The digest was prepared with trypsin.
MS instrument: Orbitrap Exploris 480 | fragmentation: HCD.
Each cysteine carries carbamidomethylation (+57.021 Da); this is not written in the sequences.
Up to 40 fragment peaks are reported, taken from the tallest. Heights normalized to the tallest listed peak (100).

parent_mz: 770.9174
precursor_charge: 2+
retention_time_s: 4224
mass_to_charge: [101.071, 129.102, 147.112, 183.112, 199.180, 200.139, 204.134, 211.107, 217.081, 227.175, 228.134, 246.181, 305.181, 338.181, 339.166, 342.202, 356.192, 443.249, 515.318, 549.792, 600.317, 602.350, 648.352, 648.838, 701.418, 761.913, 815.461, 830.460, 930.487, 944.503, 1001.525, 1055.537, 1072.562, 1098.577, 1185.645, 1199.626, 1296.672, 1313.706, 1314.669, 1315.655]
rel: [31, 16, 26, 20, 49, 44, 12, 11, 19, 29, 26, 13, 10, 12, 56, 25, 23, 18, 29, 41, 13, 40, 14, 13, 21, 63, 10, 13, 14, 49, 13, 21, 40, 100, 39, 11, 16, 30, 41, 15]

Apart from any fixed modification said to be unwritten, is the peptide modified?
No modification to report.

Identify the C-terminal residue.
Lysine, K.

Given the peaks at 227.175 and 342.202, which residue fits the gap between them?
Difference 115.027, in line with aspartate (D) (residue mass 115.027).

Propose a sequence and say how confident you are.
LLDTPADNVSPLTGK
Estimated confidence: confident, 99%

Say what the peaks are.
y11 1098.577; precursor-H2O(2+) 761.913; a2 199.180; y11(2+) 549.792; y6 602.350; b2 227.175; y5 515.318; y1 147.112; b3 342.202; y7 701.418; int DT 217.081; b4 443.249; y1-H2O 129.102; y9 930.487; y12(2+) 600.317; y10 1001.525; y2 204.134; y12 1199.626; y8 815.461; y3 305.181
Further peaks fit a co-eluting peptide: QVQLQNEVNELVK [z=2] - b2 228.134; y2 246.181; b3 356.192; y7 830.460; y8 944.503; y9 1072.562; y10 1185.645; y11 1313.706